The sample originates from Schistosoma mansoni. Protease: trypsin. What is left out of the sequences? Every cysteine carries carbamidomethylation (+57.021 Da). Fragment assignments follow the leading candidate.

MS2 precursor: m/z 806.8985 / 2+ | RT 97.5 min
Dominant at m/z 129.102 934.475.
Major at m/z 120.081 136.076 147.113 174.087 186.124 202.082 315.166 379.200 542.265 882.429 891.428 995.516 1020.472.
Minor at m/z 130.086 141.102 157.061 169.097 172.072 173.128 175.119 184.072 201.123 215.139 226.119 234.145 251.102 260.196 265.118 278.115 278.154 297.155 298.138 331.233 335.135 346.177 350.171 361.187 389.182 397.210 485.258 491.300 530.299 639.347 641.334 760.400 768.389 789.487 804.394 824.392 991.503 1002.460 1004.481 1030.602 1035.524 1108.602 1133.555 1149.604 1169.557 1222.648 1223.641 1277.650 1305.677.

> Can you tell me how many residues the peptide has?
13 residues in total.

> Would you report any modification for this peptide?
Yes, it has oxidation on M3.

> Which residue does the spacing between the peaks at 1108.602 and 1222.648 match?
Peak-to-peak difference 114.046; matches asparagine (N), residue mass 114.043.

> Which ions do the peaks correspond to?
175.119 (y1 +R); 639.347 (y5); 768.389 (y6 +E); 882.429 (y7 +N); 995.516 (y8 +L); 1108.602 (y9 +L); 1222.648 (y10 +N); 1305.677 (y11-CH4SO); 226.119 (b2-H2O); 136.076 (immonium Y); 1223.641 (y10 isotope)

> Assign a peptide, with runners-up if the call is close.
DKM(+15.99)NLLNEYLTSR, 90%